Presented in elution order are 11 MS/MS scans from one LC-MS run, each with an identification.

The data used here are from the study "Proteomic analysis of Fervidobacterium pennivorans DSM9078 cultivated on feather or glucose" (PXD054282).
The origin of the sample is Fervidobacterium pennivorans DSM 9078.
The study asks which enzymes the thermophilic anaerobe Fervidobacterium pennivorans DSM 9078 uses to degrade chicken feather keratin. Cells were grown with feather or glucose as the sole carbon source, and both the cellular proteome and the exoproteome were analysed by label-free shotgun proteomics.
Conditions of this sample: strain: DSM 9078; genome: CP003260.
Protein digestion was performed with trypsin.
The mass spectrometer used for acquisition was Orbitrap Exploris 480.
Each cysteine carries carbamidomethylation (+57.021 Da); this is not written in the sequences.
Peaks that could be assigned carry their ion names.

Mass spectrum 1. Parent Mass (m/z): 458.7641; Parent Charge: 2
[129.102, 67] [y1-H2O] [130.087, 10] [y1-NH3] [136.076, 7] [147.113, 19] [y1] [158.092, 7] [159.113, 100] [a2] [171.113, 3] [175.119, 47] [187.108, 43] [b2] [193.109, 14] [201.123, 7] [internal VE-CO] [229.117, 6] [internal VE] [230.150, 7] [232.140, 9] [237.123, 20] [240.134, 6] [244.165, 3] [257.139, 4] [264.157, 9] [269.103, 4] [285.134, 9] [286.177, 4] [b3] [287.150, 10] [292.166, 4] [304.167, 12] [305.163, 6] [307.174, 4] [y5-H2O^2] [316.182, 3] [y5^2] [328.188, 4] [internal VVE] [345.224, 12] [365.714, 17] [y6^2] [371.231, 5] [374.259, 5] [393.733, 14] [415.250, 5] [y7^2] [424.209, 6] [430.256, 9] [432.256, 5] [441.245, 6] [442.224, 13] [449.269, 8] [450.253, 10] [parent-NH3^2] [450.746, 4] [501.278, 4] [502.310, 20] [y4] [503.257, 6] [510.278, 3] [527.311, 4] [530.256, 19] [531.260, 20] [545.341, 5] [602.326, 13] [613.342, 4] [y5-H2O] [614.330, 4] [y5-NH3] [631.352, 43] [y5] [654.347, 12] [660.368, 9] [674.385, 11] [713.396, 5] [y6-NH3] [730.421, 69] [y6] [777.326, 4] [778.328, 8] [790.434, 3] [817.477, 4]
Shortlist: {"SVVEQARK": 0.98}
Modified residues: none | Precursor mass error: -0.1 ppm | From protein: 2-oxoacid:ferredoxin oxidoreductase, alpha subunit (Ferpe_0349, H9UAE7) | Protein's organism: Fervidobacterium pennivorans

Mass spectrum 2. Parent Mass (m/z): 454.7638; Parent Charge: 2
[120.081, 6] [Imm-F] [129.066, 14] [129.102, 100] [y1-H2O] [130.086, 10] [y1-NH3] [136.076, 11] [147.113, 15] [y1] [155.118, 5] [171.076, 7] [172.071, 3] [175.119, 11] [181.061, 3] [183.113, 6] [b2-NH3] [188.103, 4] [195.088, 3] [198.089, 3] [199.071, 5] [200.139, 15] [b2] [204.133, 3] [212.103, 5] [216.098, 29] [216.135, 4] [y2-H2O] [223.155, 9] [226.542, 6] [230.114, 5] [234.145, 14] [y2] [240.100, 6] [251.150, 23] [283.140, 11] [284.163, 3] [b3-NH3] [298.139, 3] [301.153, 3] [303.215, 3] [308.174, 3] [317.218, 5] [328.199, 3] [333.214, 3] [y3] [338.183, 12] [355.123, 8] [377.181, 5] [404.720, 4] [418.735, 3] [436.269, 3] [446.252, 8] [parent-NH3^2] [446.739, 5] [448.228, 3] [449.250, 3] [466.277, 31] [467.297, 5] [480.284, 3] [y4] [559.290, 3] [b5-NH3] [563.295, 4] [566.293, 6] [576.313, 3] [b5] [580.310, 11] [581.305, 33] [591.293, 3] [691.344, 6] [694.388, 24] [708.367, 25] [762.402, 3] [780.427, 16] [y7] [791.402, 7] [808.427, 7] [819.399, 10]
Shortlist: {"KATQFVSK": 0.99}
Modified residues: none | Precursor mass error: +0.4 ppm | From protein: Sugar phosphatase of HAD superfamily (Ferpe_0294, H9UA92) | Protein's organism: Fervidobacterium pennivorans
Probably co-isolated: TNIDYRK (2+, m/z 455.24): b2 216.098, y2 303.215, y3 466.277, y4 581.305, y5 694.388, y6 808.427

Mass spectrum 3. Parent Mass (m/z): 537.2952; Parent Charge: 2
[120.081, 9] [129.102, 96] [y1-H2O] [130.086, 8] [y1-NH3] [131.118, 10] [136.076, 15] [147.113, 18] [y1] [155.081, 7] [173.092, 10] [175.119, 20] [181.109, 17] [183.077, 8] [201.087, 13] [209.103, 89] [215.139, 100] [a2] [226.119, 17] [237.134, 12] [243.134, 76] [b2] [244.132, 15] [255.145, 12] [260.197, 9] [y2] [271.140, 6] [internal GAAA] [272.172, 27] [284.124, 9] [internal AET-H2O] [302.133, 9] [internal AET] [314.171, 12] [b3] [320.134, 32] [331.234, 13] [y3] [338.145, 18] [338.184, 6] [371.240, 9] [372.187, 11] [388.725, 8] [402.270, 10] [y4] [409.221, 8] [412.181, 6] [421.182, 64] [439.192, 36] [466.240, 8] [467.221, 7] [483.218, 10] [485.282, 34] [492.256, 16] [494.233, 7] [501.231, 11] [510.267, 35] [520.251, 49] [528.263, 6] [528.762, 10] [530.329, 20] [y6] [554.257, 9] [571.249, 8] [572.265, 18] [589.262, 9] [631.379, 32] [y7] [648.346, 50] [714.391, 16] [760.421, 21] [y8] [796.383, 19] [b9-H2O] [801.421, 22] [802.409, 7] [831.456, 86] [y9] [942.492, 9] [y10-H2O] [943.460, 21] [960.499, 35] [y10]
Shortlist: {"IEAETGAAAIK": 0.99}
Modified residues: none | Precursor mass error: -0.6 ppm | From protein: DNA-directed RNA polymerase subunit beta' (rpoC, H9UF08) | Protein's organism: Fervidobacterium pennivorans

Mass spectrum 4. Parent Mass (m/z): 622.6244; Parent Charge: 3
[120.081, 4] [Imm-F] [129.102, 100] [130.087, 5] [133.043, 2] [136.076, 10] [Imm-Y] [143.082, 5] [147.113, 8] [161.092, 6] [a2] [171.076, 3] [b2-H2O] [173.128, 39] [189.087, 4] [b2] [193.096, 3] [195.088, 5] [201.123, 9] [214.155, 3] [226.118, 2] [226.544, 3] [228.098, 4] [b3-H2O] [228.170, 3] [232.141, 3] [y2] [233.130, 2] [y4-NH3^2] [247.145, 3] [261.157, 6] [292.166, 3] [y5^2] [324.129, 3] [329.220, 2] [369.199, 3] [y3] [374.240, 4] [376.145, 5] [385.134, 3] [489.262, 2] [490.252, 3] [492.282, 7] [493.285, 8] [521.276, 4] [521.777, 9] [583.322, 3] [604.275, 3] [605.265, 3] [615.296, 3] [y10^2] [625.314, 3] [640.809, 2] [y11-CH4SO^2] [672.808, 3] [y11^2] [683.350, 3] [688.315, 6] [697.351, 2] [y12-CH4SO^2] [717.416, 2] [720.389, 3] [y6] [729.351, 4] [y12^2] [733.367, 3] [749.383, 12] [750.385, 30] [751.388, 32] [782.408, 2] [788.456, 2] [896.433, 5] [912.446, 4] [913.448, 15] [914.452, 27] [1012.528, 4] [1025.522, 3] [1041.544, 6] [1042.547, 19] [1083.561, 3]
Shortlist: {"STGYLDFNTM[Oxidation]HTLHGR": 0.90}
Modified residues: oxidation on M10 | Precursor mass error: -0.7 ppm | From protein: 2-oxoacid:ferredoxin oxidoreductase, beta subunit (Ferpe_1137, H9UCJ5) | Protein's organism: Fervidobacterium pennivorans

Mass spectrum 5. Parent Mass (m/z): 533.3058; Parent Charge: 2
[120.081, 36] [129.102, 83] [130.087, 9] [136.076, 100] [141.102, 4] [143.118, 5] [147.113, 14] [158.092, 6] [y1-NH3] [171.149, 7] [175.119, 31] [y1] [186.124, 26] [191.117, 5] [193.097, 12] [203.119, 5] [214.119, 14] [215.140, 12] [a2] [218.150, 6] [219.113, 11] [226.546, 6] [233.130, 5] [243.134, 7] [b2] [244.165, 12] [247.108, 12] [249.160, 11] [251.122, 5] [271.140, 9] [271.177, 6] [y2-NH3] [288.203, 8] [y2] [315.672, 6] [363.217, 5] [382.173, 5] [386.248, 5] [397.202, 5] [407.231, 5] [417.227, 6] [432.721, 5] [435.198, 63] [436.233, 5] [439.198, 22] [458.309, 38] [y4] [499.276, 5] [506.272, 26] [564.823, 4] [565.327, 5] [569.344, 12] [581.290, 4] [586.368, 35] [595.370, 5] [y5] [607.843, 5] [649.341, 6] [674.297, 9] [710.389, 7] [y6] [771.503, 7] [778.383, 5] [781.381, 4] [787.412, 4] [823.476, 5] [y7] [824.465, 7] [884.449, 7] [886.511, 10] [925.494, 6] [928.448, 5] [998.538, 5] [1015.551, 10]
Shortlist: {"ELLDHGILR": 0.99}
Modified residues: none | Precursor mass error: -0.7 ppm | From protein: DNA-directed RNA polymerase subunit beta (rpoB, H9UF09) | Protein's organism: Fervidobacterium pennivorans

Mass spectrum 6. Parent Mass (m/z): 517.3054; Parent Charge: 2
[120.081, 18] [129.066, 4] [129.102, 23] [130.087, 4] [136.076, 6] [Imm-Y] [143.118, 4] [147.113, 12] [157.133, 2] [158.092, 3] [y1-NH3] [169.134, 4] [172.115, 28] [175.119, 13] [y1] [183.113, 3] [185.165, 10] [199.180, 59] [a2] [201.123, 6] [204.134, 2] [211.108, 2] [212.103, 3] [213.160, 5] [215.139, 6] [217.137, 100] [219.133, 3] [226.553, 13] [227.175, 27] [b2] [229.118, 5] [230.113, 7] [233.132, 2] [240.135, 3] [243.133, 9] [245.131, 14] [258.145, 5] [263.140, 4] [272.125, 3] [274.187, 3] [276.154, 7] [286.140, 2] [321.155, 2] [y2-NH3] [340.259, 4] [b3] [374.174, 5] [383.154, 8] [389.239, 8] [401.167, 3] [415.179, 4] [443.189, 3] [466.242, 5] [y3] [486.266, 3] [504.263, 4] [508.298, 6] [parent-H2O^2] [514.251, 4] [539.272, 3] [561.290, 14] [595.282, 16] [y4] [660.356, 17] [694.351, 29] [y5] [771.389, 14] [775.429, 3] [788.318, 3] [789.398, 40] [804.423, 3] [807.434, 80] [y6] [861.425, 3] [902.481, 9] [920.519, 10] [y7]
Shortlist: {"IILVEQYR": 0.99}
Modified residues: none | Precursor mass error: -0.5 ppm | From protein: NTP pyrophosphohydrolase (Ferpe_1031, H9UC96) | Protein's organism: Fervidobacterium pennivorans
Probably co-isolated: MIEVGDLEK (2+, m/z 517.27): y1 147.113, b2 245.131, y2 276.154, b3 374.174, y3 389.239, y4 504.263, y5 561.290, y6 660.356, y7 789.398, y8 902.481

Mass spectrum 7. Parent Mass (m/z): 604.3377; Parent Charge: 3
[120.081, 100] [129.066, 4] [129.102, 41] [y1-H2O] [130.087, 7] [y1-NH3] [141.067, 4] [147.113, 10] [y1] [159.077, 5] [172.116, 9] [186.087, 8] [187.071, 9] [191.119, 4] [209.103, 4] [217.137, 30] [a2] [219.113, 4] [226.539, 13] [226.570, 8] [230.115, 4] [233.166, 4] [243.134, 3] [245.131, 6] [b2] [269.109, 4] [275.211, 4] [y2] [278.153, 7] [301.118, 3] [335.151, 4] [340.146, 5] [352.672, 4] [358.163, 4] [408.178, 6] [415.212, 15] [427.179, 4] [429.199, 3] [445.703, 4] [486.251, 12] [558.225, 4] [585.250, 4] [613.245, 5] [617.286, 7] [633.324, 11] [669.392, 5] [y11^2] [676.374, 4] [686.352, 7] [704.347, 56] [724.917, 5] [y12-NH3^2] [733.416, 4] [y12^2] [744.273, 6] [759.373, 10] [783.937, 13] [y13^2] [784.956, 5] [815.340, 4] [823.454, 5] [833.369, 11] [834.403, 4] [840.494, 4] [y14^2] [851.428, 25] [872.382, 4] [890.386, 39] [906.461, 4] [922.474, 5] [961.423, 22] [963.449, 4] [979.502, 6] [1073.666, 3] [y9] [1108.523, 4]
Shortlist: {"MLTQTYSKVEEILKK": 0.90}
Modified residues: none | Precursor mass error: +0.1 ppm | From protein: NADH-quinone oxidoreductase, E subunit (Ferpe_0860, H9UBT1) | Protein's organism: Fervidobacterium pennivorans
Probably co-isolated: KFLEDAFAGESMAHMK (3+, m/z 604.62): y2 278.153, y3 415.212, y4 486.251, b5 633.324, y7 833.369, b7 851.428, y8 890.386, b8 922.474, y9 961.423

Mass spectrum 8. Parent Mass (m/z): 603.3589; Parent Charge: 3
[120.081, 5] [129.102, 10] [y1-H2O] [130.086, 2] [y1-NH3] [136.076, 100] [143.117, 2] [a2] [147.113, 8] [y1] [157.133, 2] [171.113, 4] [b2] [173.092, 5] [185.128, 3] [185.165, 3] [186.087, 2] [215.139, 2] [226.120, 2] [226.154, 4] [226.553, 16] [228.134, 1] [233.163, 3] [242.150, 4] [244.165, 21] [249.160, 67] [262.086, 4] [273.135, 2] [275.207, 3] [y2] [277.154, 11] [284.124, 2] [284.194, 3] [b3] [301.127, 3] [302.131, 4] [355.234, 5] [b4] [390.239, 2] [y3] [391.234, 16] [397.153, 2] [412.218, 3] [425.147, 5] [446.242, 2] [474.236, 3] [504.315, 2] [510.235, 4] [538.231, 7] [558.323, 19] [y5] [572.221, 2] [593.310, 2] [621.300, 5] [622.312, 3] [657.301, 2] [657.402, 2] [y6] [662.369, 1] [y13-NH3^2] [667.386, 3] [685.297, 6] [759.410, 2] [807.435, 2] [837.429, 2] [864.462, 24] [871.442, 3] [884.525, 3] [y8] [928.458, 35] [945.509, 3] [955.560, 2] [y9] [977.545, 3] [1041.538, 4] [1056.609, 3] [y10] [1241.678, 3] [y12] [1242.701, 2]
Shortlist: {"IGIAIVGQTANLVPADKK": 0.90}
Modified residues: none | Precursor mass error: -1.0 ppm | From protein: Pyrimidine-nucleoside phosphorylase (Ferpe_0082, H9U9Q1) | Protein's organism: Fervidobacterium pennivorans
Probably co-isolated: YLGGM[Oxidation]YIFPK (2+, m/z 602.81): y2 244.165, b2 277.154, y3 391.234, y4 504.315, b5 538.231, y5 667.386, y7 871.442, y8 928.458, y9 1041.538

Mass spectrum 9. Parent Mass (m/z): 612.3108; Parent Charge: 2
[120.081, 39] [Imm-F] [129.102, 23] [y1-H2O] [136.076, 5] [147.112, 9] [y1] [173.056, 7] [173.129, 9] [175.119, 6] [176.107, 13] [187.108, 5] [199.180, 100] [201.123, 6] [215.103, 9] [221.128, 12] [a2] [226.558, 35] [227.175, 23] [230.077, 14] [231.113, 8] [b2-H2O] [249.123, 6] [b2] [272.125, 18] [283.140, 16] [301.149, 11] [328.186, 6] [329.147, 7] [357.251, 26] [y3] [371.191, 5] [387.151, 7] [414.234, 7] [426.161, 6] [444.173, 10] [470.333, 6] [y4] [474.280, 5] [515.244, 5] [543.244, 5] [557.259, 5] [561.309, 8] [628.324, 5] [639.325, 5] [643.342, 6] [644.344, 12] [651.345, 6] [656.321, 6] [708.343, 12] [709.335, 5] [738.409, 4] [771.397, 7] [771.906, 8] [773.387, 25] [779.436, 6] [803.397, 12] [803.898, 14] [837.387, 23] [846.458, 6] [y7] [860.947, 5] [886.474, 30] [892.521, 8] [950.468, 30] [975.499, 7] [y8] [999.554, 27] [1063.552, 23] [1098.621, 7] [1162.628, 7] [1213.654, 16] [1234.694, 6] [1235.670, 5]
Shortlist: {"FTENMMLPLK": 0.90}
Modified residues: none | Precursor mass error: -1.6 ppm | From protein: tRNA nucleotidyltransferase/poly(A) polymerase (Ferpe_1431, H9UDA9) | Protein's organism: Fervidobacterium pennivorans
Probably co-isolated: LLGDGVDVLLEM[Oxidation]SGNRK (3+, m/z 611.32): b2 227.175, y4 474.280, y5 561.309, y6 708.343, y7 837.387, y8 950.468, y9 1063.552, y10 1162.628

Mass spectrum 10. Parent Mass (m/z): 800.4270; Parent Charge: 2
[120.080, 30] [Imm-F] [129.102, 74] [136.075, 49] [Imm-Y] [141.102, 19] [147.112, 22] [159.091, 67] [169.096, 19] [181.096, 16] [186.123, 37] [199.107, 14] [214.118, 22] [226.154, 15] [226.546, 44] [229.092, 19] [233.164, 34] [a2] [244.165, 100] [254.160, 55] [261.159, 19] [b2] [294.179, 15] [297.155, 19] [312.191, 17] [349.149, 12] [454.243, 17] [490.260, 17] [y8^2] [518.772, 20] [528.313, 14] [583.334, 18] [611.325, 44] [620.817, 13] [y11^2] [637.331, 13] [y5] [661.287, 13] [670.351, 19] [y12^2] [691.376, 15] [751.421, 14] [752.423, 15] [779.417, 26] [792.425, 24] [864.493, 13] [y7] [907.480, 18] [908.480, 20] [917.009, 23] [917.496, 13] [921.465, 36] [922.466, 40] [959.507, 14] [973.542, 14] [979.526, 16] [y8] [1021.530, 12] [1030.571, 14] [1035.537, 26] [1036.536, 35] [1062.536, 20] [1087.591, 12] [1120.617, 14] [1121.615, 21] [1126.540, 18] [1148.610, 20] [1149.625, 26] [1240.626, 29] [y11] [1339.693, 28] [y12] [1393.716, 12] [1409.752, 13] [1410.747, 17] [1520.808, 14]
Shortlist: {"FIVGGFDKVYEIGR": 0.85, "other": 0.15}
Modified residues: none | Precursor mass error: -3.9 ppm | From protein: Lysine--tRNA ligase (lysS, H9UDF1) | Protein's organism: Fervidobacterium pennivorans

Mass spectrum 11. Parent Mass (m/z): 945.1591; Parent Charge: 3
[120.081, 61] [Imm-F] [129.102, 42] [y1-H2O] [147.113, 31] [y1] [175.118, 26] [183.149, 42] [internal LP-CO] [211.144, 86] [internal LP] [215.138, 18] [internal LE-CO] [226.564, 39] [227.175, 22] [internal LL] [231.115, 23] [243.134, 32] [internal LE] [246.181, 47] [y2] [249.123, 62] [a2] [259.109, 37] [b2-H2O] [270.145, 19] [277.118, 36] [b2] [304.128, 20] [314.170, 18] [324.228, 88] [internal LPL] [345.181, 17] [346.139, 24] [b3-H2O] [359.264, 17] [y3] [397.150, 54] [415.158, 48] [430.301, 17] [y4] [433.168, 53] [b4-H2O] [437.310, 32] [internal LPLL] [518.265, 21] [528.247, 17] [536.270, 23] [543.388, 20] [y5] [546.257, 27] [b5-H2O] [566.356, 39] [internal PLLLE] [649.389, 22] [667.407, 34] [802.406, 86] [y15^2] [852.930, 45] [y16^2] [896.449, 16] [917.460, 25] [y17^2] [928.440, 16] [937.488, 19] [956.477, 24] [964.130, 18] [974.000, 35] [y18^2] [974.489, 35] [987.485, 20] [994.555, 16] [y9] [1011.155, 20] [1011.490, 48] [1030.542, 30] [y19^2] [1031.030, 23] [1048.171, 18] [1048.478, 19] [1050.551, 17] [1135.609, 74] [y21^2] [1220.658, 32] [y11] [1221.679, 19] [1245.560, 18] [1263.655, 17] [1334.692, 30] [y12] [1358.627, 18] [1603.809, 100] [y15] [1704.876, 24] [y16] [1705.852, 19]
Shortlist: {"EFSSLPLLLETPGDNPEHAQDIAIVK": 0.99}
Modified residues: none | Precursor mass error: +0.3 ppm | From protein: Probable endonuclease 4 (nfo, H9UBC1) | Protein's organism: Fervidobacterium pennivorans